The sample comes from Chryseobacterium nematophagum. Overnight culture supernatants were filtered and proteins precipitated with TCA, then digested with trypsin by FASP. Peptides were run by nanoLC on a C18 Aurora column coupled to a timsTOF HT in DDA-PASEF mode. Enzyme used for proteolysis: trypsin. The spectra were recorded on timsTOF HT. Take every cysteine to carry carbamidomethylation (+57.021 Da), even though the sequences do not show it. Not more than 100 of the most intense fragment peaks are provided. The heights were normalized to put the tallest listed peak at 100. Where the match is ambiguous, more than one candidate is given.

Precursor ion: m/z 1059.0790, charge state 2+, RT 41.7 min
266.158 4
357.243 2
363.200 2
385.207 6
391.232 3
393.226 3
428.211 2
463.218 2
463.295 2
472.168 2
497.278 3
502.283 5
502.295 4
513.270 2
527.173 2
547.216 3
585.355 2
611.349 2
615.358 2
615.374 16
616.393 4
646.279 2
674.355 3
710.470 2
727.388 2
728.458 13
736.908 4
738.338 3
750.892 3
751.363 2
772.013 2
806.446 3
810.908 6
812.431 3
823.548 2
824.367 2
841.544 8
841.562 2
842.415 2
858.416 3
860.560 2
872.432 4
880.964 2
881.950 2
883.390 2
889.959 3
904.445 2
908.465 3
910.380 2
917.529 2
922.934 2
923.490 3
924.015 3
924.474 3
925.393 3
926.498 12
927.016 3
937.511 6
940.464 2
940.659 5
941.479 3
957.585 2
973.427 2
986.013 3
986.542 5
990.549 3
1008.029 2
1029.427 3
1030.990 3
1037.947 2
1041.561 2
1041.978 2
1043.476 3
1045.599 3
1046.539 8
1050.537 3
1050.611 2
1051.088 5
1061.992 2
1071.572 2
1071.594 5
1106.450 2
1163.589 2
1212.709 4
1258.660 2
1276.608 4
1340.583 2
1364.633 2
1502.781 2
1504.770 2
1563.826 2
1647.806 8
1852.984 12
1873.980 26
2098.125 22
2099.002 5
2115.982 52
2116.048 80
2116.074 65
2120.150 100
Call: HKHVILLDDEGNEFILPK
Confidence: 99%
Modifications: none; Formula: C97H153N25O28; Calculated mass: 2116.1317 Da; Mass error: +5.6 ppm; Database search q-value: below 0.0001; Taxon: Chryseobacterium nematophagum; Order not fixed by the main ion series: H3-V4, E10-F14
Fragment matches: 266.158 = b2; 357.243 = y3; 385.207 = b3-H2O; 502.283 = b4; 615.374 = b5; 728.458 = b6; 841.544 = b7; 872.432 = b15-NH3++; 880.964 = b15++; 926.498 = y16++; 937.511 = b16++; 986.013 = b17++; 990.549 = y17++; 1046.539 = y9; 1071.594 = b9; 1276.608 = y11; 1502.781 = y13; 1647.806 = b14; 1873.980 = b16